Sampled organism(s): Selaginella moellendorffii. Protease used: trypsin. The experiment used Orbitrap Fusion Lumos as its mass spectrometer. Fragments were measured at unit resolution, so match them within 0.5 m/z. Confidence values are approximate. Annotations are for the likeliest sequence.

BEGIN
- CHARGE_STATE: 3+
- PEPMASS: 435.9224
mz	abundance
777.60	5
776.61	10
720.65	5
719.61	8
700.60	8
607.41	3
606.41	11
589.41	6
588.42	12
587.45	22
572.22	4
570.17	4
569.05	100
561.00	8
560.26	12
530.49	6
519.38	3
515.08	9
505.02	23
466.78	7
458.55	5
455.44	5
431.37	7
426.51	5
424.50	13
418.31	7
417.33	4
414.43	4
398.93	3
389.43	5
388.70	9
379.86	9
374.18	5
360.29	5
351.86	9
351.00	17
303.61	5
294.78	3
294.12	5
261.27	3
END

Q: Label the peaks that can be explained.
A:
y2: 261.27
y7^2: 351.00
b6^2: 360.29
b7-18^2: 379.86
b7^2: 388.70
y4: 431.37
b4: 519.38
y5: 530.49
y6: 587.45
b5: 606.41
b5 iso1: 607.41
y7: 700.60
b6: 719.61
b6 iso1: 720.65
b7: 776.61
b7 iso1: 777.60

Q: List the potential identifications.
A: KYNLSLGVGLNK (0.99)

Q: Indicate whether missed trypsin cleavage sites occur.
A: After K1; 1 in total.

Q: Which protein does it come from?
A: alanine--glyoxylate transaminase (SELMODRAFT_228964, D8SK20), residues 329 to 340; it is shared, with other genes numbering 1.